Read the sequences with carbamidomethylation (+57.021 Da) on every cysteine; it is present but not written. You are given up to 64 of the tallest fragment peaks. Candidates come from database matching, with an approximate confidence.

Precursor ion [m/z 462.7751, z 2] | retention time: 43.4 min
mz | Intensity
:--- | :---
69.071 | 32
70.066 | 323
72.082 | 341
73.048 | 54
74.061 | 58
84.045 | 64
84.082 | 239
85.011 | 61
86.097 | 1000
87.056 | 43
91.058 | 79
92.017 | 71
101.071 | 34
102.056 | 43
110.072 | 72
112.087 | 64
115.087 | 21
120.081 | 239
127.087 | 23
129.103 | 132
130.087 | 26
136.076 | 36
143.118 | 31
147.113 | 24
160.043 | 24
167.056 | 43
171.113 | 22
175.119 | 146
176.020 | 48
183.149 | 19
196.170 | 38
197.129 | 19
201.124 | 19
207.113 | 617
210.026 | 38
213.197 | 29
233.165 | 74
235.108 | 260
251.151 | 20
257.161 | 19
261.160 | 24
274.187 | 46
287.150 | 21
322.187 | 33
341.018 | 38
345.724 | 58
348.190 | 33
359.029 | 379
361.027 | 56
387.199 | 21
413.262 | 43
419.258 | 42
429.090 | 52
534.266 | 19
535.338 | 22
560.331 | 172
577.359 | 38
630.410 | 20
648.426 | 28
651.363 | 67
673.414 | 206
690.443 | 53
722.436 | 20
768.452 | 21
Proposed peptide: SFIFRVR [very high]
Calculated monoisotopic mass: 923.5341 Da
Share of listed intensity explained: 58%
Cleavages seen: 5 of 6
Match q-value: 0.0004
Organism: Homo sapiens
Neutral mass: 923.536 Da
Ion assignments: 175.119: y1 +R, 274.187: y2 +V, 577.359: y4 +FR, 690.443: y5 +I, 345.724: y5(2+), 419.258: y6(2+) +F, 235.108: b2 +SF, 348.190: b3 +I, 651.363: b5 +FR, 257.161: y2-NH3, 413.262: y3-NH3, 560.331: y4-NH3, 673.414: y5-NH3, 207.113: a2, 233.165: internal FI-CO, 261.160: internal FI, 72.082: V immonium, 86.097: L/I immonium, 112.087: R-NH3 immonium, 120.081: F immonium

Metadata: organism=Homo sapiens. The study asks whether the long noncoding RNA HOXA10-HOXA9 encodes a microprotein (HDSP) and how it drives gastric cancer. Mass spectrometry was used to confirm the endogenous HDSP peptide from gel bands of gastric cancer cells or specimens, to find proteins that bind HDSP or MECOM by Flag pull-down, and to find HLA-bound HDSP peptides. The digesting enzyme was trypsin. Fragmentation by HCD; spectra measured on Q Exactive HF.